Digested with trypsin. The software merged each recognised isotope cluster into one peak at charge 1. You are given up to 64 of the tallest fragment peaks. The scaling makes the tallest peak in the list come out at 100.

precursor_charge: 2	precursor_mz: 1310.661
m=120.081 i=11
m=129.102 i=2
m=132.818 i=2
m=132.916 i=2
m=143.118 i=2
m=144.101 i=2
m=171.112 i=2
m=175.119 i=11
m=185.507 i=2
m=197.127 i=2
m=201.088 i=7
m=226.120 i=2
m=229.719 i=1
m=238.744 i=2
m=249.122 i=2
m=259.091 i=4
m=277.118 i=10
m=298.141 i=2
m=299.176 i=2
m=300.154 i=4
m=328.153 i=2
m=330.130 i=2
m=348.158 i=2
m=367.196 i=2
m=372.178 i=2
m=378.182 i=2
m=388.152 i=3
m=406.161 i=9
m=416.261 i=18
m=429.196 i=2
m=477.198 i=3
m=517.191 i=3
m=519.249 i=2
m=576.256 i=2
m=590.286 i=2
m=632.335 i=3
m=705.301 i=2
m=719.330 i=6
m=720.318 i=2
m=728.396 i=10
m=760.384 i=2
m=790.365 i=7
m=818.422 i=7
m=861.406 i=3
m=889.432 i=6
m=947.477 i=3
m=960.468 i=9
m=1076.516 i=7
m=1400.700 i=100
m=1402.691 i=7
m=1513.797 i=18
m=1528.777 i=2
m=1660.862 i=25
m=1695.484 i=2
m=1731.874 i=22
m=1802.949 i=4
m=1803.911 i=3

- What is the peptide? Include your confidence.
  1) VAEFEELAAFLPQVEESVTDLQR - 0.99

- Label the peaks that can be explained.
  * 1400.70 = y12
* 1660.86 = y14
* 1731.87 = y15
* 416.26 = y3
* 1513.80 = y13
* 175.12 = y1
* 120.08 = immonium F
* 277.12 = internal EF
* 960.47 = b9
* 406.16 = internal EFE
* 1076.52 = y9
* 201.09 = internal AE
* 818.42 = y7
* 889.43 = b8
* 300.15 = b3
* 259.09 = internal EE
* 1802.95 = y16
* 632.34 = y5
* 947.48 = y8
* 477.20 = internal AEFE
* 388.15 = internal EFE-H2O
* 171.11 = b2
* 226.12 = internal PQ
* 143.12 = a2
* 576.26 = b5
* 705.30 = b6
* 372.18 = internal EEL
* 249.12 = internal EF-CO

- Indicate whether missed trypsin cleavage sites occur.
  It has none.

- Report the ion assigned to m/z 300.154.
  The ion b3 gives the peak at m/z 300.154; it corresponds to the first 3 residues (VAE), charge 1+.